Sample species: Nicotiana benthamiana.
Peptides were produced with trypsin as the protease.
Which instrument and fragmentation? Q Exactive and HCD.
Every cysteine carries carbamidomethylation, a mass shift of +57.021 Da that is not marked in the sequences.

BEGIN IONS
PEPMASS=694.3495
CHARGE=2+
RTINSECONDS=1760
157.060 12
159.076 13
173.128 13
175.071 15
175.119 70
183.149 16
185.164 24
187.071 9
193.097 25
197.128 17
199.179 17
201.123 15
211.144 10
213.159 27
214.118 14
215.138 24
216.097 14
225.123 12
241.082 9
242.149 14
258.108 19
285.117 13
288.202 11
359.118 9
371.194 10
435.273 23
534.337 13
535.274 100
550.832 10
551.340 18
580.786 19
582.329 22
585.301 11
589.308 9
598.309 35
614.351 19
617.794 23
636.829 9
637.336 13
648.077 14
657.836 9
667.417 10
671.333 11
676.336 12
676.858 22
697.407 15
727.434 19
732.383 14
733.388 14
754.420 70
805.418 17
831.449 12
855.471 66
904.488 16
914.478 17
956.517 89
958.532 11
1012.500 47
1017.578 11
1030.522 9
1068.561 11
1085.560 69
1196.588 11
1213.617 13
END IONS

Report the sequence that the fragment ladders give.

With m/z 694.3495 and charge 2+, the precursor has a neutral mass of 1386.684 Da.

Reading the y ions from the C-terminus, with water plus a proton (19.018) as the start:
y1 175.119: +156.101 = R
y2 288.202: +113.083 = L/I
y3 435.273: +147.071 = F
y4 534.337: +99.064 = V
y5 697.407: +163.070 = Y
y6 754.420: +57.013 = G
y7 855.471: +101.051 = T
y8 956.517: +101.046 = T
y9 1085.560: +129.043 = E
y10 1213.617: +128.057 = Q
End of the y ladder to MH+: 174.07 = a mass that would fit S + S

Partial sequence: {174.07}QETTGYVFLR. L stands for leucine or isoleucine, which have the same mass.

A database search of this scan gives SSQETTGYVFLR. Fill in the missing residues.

- SS: calculated 174.064, observed 174.07
Calculated mass 1386.678 Da; observed 1386.684 Da.

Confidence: 99%
Peak labels:
mz,ion
175.119,y1
288.202,y2
435.273,y3
534.337,y4
697.407,y5
754.420,y6
855.471,y7
956.517,y8
1085.560,y9
1213.617,y10
175.071,b2
1196.588,y10-NH3
598.309,y10-H2O^2+
157.060,b2-H2O
285.117,b3-H2O